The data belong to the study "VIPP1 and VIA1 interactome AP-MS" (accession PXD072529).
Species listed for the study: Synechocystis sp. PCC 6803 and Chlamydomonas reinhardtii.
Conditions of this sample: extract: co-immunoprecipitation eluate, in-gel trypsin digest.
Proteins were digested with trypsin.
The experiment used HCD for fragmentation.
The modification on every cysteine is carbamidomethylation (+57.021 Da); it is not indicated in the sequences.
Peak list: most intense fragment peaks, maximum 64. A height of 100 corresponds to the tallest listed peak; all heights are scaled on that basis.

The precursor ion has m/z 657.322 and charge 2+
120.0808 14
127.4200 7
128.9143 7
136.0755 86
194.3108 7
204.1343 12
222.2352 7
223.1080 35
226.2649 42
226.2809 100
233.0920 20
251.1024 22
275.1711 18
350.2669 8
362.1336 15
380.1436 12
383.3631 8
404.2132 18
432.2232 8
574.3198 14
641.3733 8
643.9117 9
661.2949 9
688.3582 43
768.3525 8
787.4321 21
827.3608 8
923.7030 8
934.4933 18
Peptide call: YSEFVNAVEAGK (very high, 99%)
Monoisotopic mass: 1312.6299 Da | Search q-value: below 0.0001 | Observed mass: 1312.629 Da | Residues the ladder does not order: Y1-S2, A7-V8, G11-K12
Assigned peaks: imm. F at 120.0808, imm. Y at 136.0755, y2 at 204.1343, a2 at 223.1080, b2-H2O at 233.0920, b2 at 251.1024, y3 at 275.1711, b3-H2O at 362.1336, b3 at 380.1436, y4 at 404.2132, FVNA internal at 432.2232, y6 at 574.3198, y7 at 688.3582, y8 at 787.4321, y9 at 934.4933